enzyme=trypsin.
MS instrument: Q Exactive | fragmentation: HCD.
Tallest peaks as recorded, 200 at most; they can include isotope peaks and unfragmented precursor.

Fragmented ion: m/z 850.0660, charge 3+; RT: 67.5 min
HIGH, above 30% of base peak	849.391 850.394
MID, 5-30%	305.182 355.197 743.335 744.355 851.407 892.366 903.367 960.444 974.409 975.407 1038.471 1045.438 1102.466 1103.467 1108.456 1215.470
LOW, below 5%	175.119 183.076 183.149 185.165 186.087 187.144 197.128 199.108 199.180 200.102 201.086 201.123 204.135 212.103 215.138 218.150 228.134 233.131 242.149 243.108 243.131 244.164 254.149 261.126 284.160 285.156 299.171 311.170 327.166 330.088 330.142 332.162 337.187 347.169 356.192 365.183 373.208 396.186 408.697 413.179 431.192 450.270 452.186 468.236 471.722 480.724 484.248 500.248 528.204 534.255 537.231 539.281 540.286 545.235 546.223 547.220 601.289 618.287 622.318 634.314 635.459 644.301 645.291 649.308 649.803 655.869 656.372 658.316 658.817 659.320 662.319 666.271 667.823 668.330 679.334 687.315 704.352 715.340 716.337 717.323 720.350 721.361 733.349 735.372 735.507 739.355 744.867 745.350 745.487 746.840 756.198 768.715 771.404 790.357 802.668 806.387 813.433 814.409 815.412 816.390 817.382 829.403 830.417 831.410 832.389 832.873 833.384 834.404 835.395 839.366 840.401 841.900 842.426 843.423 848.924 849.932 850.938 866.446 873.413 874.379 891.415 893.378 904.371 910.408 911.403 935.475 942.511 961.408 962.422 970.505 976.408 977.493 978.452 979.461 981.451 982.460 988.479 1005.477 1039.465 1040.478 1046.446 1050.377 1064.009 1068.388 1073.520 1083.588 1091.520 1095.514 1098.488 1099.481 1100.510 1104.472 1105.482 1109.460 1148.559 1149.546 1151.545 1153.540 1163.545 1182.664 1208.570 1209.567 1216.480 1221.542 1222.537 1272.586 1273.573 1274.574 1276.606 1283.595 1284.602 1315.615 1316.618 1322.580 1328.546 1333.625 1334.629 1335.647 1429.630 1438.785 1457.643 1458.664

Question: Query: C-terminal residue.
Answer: K = lysine.

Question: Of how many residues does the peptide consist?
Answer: Residue count: 26.

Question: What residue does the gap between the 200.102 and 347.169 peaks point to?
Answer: A difference of 147.067 is observed; it matches phenylalanine (F), residue mass 147.068.

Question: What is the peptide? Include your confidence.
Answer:
1. QAFTDVATGSLGQGLGAAC[+57.0215]GM[+15.9949]AYTGK | 99%

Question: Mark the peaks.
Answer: 1102.466 y11, 903.367 y8, 974.409 y9, 305.182 y3, 1103.467 y11 M+1, 1038.471 y11-CH4SO, 743.335 y7, 975.407 y9 M+1, 960.444 b10-H2O, 1045.438 y10, 204.135 y2, 733.349 b7, 1104.472 y11 M+2, 468.236 y4, 839.366 y8-CH4SO, 1272.586 y13, 961.408 b10-NH3, 662.319 b6, 978.452 b10, 904.371 y8 M+1, 243.108 int. GQG, 910.408 y9-CH4SO, 539.281 y5, 546.223 b5-NH3, 299.171 int. LGQ, 679.334 y7-CH4SO, 200.102 b2, 715.340 b7-H2O, 347.169 b3, 1046.446 y10 M+1, 976.408 y9 M+2, 644.301 b6-H2O, 228.134 int. GLG, 1208.570 y13-CH4SO, 834.404 b8, 645.291 b6-NH3, 817.382 b8-NH3, 452.186 y8++, 1457.643 y15, 1276.606 b13, 1151.545 y12-CH4SO, 1315.615 b14-H2O, 1148.559 b12, 540.286 y5 M+1, 873.413 b9-H2O, 356.192 int. LGQG, 1333.625 b14, 1073.520 b11-H2O, 816.390 b8-H2O, 874.379 b9-NH3, 1316.618 b14-H2O M+1, 979.461 b10 M+1, 1105.482 y11 M+3, 1091.520 b11, 1209.567 y13-CH4SO M+1, 891.415 b9, 622.318 y6-CH4SO, 330.142 b3-NH3, 431.192 b4-NH3, 634.314 a6, 183.076 b2-NH3, 545.235 b5-H2O, 242.149 int. LGA

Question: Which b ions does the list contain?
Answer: b2, b3, b6, b7, b8, b9, b10, b11, b12, b13 and b14.

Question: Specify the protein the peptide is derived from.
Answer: Transketolase (TKT, P29401, Homo sapiens), residues 115 to 140 (shared; other genes: 1).

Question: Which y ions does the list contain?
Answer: y2, y3, y4, y5, y7, y8, y9, y10, y11, y13 and y15.